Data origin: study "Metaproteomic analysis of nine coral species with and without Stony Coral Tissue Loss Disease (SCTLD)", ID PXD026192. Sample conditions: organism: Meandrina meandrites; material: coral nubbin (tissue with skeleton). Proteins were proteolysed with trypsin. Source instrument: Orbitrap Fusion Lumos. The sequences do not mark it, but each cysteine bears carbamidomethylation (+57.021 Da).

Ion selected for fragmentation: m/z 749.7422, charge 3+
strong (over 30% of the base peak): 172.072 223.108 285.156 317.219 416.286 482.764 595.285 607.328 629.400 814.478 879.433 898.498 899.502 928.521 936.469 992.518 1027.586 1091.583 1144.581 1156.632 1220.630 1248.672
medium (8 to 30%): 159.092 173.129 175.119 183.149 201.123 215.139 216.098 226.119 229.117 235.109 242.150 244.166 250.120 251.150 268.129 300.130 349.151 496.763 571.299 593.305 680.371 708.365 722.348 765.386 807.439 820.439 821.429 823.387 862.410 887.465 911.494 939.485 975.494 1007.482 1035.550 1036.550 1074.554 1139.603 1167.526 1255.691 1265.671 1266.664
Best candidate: NGLLTEHNLVEVNGQNVVGLK
Confidence: 0.99
Modified residues: none | Molecular formula: C97H163N29O32 | Theoretical neutral mass: 2246.2019 Da | Intensity explained: 52% | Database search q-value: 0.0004
Peak identities: 172.07 (b2), 201.12 (int. VE-CO), 215.14 (int. LT), 229.12 (int. VE), 268.13 (b3-NH3), 285.16 (b3), 300.13 (int. NGQ), 317.22 (y3), 416.29 (y4), 496.76 (b9^2), 629.40 (y6), 708.37 (b13-H2O^2), 765.39 (b7), 814.48 (y8), 862.41 (b8-NH3), 879.43 (b8), 911.49 (y9-NH3), 928.52 (y9), 975.49 (b9-NH3), 992.52 (b9), 1027.59 (y10), 1074.55 (b10-NH3), 1091.58 (b10), 1139.60 (y11-NH3), 1156.63 (y11), 1220.63 (b11), 1255.69 (y12)